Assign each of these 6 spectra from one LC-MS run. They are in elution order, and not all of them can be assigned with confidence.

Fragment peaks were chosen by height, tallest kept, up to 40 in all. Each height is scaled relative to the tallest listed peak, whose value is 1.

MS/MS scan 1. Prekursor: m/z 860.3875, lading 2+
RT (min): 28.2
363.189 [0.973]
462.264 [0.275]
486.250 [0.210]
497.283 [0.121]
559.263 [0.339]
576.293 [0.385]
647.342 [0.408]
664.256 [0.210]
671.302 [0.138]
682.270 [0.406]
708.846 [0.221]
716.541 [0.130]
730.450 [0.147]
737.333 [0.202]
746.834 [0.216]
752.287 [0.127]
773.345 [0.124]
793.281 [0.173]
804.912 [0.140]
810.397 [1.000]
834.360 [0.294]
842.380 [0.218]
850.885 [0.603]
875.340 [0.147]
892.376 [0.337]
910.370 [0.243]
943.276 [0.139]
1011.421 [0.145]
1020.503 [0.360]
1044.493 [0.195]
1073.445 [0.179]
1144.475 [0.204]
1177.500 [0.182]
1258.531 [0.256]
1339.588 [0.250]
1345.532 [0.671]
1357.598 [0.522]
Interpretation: DLKEGDEVYANVSEK + an aluminium ion in place of three protons (+23.958 Da) (site open) [0.90]
Protein match: NADPH-dependent alkenal/one oxidoreductase, chloroplastic (AOR, Q9ZUC1)
Protein's organism: Arabidopsis thaliana
Labelled peaks: {"363.189": "y(3)", "462.264": "y(4)", "486.250": "b(4)", "559.263": "y(5)-NH3", "576.293": "y(5)", "647.342": "y(6)", "664.256": "b(6)-H2O", "682.270": "b(6)", "737.333": "y(13)-H2O^2", "793.281": "b(7)-H2O", "810.397": "y(7)", "892.376": "b(8)-H2O", "910.370": "b(8)", "1020.503": "y(9)-H2O", "1073.445": "b(9)", "1144.475": "b(10)", "1177.500": "y(10)", "1258.531": "b(11)", "1339.588": "b(12)-H2O", "1345.532": "y(12)-H2O", "1357.598": "b(12)"}

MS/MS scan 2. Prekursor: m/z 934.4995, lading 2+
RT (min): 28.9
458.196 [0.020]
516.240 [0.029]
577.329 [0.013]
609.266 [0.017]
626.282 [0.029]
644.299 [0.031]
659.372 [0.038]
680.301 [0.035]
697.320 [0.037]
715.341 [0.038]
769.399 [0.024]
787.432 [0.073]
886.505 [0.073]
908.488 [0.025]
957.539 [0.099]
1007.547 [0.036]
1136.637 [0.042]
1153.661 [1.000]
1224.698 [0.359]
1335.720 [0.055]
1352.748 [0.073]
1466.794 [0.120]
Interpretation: VSQNSQAPVAVQENGLVK [0.90]
Modified residues: none
Calculated monoisotopic mass: 1866.9799 Da
Intensity explained: 88%
Bond coverage: 7 of 17
Protein match: Malate dehydrogenase [NADP], chloroplastic (At5g58330, Q8H1E2)
Protein's organism: Arabidopsis thaliana
Cleavage: one end was not made by the enzyme
Labelled peaks: {"516.240": "b(5)", "577.329": "y(11)^2", "626.282": "b(6)-H2O", "644.299": "b(6)", "659.372": "y(6)", "697.320": "b(7)-H2O", "715.341": "b(7)", "787.432": "y(7)", "886.505": "y(8)", "957.539": "y(9)", "1136.637": "y(11)-NH3", "1153.661": "y(11)", "1224.698": "y(12)", "1335.720": "y(13)-NH3", "1352.748": "y(13)"}

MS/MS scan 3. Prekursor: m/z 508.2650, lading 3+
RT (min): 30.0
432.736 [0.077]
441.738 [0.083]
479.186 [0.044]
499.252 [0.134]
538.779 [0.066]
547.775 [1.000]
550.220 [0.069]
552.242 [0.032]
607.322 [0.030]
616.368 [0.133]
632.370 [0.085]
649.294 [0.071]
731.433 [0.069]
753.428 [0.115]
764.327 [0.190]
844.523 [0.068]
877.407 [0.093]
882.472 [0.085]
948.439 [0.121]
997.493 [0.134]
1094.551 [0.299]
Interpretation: EISVPDEHAVDLAK [0.90]
Modified residues: none
Calculated monoisotopic mass: 1521.7675 Da
Intensity explained: 73%
Bond coverage: 5 of 13
Cleavage: one end was not made by the enzyme
Labelled peaks: {"432.736": "y(8)-H2O^2", "441.738": "y(8)^2", "499.252": "y(9)^2", "538.779": "y(10)-H2O^2", "547.775": "y(10)^2", "616.368": "y(6)", "649.294": "int. PDEHAV", "753.428": "y(7)", "882.472": "y(8)", "997.493": "y(9)", "1094.551": "y(10)"}

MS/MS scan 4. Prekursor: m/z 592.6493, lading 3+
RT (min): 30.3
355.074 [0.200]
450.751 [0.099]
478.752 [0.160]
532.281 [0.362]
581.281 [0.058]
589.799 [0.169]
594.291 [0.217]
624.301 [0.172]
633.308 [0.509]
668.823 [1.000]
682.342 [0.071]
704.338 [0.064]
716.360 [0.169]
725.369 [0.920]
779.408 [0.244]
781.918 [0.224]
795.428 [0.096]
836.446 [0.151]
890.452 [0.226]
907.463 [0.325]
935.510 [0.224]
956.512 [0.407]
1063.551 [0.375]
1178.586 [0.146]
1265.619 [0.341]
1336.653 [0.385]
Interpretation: VNILASDGVQK[+57.0215]NFEGK [0.90]
Modified residues: carbamidomethylation on K11
Calculated monoisotopic mass: 1774.9214 Da
Intensity explained: 80%
Bond coverage: 9 of 15
Labelled peaks: {"532.281": "y(9)^2", "581.281": "y(10)-NH3^2", "589.799": "y(10)^2", "594.291": "y(5)", "624.301": "y(11)-H2O^2", "633.308": "y(11)^2", "668.823": "y(12)^2", "716.360": "y(13)-H2O^2", "725.369": "y(13)^2", "779.408": "y(6)", "781.918": "y(14)^2", "890.452": "y(7)-NH3", "907.463": "y(7)", "1063.551": "y(9)", "1178.586": "y(10)", "1265.619": "y(11)", "1336.653": "y(12)"}

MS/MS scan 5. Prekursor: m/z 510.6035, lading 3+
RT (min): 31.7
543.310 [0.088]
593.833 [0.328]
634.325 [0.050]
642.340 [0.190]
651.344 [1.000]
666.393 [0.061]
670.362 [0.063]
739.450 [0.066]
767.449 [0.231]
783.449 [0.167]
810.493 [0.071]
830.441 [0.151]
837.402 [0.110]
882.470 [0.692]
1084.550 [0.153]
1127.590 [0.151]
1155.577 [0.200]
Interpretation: DLDTVRPVVDW[+15.9949]AK [0.35]
Labelled peaks: {"543.310": "y(9)^2", "593.833": "y(10)^2", "634.325": "y(5)", "642.340": "y(11)-H2O^2", "651.344": "y(11)^2", "830.441": "y(7)"}

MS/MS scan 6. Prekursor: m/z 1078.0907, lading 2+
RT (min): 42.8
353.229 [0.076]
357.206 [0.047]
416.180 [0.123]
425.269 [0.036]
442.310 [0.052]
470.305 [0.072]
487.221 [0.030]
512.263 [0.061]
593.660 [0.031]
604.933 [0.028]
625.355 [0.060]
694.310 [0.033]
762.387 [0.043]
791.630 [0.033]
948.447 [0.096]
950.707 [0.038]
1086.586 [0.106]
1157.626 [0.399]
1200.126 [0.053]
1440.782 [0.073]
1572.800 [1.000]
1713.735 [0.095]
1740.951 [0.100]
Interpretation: GVSLLLPTDVVIADKFAPDAN [0.90]
Modified residues: none
Calculated monoisotopic mass: 2154.1572 Da
Intensity explained: 53%
Bond coverage: 6 of 20
Cleavage: one end was not made by the enzyme
Labelled peaks: {"416.180": "y(4)", "442.310": "a(5)", "470.305": "b(5)", "487.221": "y(5)", "762.387": "y(7)", "948.447": "y(9)", "1572.800": "y(15)"}

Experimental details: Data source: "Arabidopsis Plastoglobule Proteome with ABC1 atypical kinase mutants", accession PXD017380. Species of origin: Arabidopsis thaliana. Protein cleavage by trypsin. These spectra were measured on Q Exactive.